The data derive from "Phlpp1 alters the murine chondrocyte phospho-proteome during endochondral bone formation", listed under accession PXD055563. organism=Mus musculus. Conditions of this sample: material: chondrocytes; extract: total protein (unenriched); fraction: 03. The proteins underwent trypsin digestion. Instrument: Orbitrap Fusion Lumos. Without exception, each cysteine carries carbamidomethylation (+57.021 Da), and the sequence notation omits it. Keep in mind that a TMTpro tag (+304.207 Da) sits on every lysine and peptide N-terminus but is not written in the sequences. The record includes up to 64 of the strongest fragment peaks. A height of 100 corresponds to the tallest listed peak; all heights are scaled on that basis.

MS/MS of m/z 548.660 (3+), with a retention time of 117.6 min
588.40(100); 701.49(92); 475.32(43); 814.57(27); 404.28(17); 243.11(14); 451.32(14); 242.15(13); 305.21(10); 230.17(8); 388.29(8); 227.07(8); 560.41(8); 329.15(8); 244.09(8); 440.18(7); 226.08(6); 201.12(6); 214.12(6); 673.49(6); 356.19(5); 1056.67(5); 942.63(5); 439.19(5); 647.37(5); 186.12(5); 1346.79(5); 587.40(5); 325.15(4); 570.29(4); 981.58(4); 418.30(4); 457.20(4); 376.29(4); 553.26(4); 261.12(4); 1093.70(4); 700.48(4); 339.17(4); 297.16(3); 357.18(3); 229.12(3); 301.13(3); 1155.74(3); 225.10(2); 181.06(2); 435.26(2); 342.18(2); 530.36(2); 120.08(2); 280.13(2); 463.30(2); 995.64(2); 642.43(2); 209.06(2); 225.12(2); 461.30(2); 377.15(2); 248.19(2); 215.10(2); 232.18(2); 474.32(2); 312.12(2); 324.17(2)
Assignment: VALILQNVDLQN, probability 99%
Modified residues: only the fixed ones
Molecular formula: C67[13C]7H127N17[15N]2O22
Monoisotopic mass: 1642.9579 Da
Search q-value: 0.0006
Order not fixed by the main ion series: D9-L10, Q11-N12
Fragment annotation: b3 = 588.40; b4 = 701.49; b2 = 475.32; b5 = 814.57; b1 = 404.28; y2-H2O = 243.11; int. LQ = 242.15; intact tag = 305.21; a3 = 560.41; int. NVD = 329.15; y2-NH3 = 244.09; int. DL-CO = 201.12; int. NV = 214.12; a4 = 673.49; y3-H2O = 356.19; b7 = 1056.67; b6 = 942.63; int. NV-CO = 186.12; y5-H2O = 570.29; int. QNVD = 457.20; a1 = 376.29; y2 = 261.12; y3-NH3 = 357.18; int. DL = 229.12; b8 = 1155.74; int. QNV = 342.18; int. VD = 215.10